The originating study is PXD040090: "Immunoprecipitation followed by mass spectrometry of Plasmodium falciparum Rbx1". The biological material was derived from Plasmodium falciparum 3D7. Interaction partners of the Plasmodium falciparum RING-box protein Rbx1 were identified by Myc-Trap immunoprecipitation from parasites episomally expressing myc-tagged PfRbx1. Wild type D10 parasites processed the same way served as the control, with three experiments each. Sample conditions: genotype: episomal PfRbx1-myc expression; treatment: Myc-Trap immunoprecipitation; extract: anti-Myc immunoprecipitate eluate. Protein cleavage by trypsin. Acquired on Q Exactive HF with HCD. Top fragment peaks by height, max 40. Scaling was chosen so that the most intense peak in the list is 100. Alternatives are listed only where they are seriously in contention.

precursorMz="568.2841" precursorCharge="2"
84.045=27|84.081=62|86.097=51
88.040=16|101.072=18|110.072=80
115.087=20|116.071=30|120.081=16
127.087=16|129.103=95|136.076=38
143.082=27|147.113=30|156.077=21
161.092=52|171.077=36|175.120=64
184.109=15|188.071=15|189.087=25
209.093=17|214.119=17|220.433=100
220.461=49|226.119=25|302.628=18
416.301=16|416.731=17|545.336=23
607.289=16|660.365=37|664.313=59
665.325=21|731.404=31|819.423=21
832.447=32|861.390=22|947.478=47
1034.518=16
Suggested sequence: TSDTADELKR, probability 99%
Monoisotopic mass: 1134.5517 Da; Precursor error: +1.7 ppm; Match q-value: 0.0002; Source protein: phosphoinositide 5-phosphatase (PF3D7_0705500, Q8IC15); Protein positions: 1378-1387; Residues whose order the peaks leave open: L8-K9
Fragment annotation:
Imm-E-H2O: 84.045
Imm-K-NH3: 84.081
Imm-L/I: 86.097
Imm-D: 88.040
a2: 161.092
b2-H2O: 171.077
y1: 175.120
b2: 189.087
y3: 416.301
y7^2+: 416.731
y4: 545.336
y5: 660.365
y6: 731.404
y7: 832.447
y8: 947.478
y9: 1034.518